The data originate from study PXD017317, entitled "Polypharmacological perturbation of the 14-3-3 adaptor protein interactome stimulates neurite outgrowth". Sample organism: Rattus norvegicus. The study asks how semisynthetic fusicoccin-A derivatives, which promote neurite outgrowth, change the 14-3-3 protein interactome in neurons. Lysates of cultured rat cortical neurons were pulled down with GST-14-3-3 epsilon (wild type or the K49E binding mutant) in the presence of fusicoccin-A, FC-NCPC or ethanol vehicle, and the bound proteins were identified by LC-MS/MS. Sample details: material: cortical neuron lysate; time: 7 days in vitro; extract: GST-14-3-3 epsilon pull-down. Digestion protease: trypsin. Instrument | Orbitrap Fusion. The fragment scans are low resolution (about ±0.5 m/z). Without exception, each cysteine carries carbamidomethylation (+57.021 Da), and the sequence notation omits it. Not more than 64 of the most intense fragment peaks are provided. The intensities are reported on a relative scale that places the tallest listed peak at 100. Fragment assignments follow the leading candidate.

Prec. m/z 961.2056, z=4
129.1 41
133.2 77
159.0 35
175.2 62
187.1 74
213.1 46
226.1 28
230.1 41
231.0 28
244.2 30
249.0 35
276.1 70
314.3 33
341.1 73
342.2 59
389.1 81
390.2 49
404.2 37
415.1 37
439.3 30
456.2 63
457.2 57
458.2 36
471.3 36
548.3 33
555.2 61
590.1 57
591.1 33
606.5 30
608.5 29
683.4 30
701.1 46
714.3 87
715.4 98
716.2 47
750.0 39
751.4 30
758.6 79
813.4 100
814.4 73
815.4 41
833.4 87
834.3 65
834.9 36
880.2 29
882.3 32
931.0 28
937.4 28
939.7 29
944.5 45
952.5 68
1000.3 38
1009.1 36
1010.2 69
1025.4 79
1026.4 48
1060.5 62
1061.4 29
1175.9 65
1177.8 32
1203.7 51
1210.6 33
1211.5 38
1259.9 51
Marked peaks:
y1 +R	175.2
y3 +ND	404.2
y5 +GE	590.1
y7 +GW	833.4
y9 +VQ	1060.5
y16++	952.5
y17++ +L	1009.1
y21++	1259.9
y24+++ +QGL	939.7
b6	714.3
b7 +V	813.4
b9 +PD	1025.4
b11 +QG	1210.6
immonium W	159.0
b9 isotope	1026.4
y9 isotope	1061.4
Candidate: IMRPTDVPDQGLLCDLLWSDPDKDVQGWGENDR with an M+1 precursor
Conf.: 0.85
Mods: only the fixed ones | Chemical formula: C165H254N46O56S2 | Intensity explained: 29% | Bonds covered: 12 of 32 | From protein: Serine/threonine-protein phosphatase PP1-alpha catalytic subunit (Ppp1ca, P62138) | Observed mass: 3840.793 Da (M+1 peak) | Residues the ladder does not order: I1-D6, P8-D9, Q10-G11, L13-L16, W18-D24, V25-Q26, G27-W28, G29-E30, N31-D32